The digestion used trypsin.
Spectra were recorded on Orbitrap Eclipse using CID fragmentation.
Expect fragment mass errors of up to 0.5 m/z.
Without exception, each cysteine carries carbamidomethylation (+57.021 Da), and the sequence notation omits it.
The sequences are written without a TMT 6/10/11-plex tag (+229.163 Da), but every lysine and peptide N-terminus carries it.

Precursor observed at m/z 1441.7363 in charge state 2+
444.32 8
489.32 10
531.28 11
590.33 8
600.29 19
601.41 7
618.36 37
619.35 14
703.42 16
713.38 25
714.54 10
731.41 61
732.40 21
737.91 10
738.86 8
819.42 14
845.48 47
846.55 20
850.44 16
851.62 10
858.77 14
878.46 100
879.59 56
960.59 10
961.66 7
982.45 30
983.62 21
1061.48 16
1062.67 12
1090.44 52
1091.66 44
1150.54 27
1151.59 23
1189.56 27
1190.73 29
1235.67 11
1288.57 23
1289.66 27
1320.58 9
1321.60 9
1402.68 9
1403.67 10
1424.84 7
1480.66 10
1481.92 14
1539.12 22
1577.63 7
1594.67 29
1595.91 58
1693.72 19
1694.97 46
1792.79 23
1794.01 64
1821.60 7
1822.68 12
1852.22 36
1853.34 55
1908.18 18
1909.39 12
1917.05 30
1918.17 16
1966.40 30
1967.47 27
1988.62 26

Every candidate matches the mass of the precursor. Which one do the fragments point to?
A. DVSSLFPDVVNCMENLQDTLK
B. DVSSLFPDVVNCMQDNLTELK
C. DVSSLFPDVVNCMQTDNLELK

C: DVSSLFPDVVNCMQTDNLELK.

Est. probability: 95%
Ion assignments: 444.32 is b(2) | 489.32 is y(2) | 531.28 is b(3) | 590.33 is a(4) | 600.29 is b(4)-H2O or y(3)-H2O | 618.36 is y(3) | 619.35 is y(3) iso1 | 703.42 is a(5) | 713.38 is b(5)-H2O or y(4)-H2O | 731.41 is y(4) | 732.40 is y(4) iso1 | 845.48 is y(5) | 846.55 is y(5) iso1 | 850.44 is a(6) | 878.46 is b(6) | 879.59 is b(6) iso1 | 960.59 is y(6) | 961.66 is y(6) iso1 | 1061.48 is y(7) | 1062.67 is y(7) iso1 | 1090.44 is b(8) | 1189.56 is y(8) or b(9) | 1288.57 is b(10) | 1320.58 is y(9) | 1321.60 is y(9) iso1 | 1402.68 is b(11) | 1480.66 is y(10) | 1577.63 is y(11)-NH3 | 1594.67 is y(11) | 1693.72 is b(13) or y(12) | 1792.79 is y(13)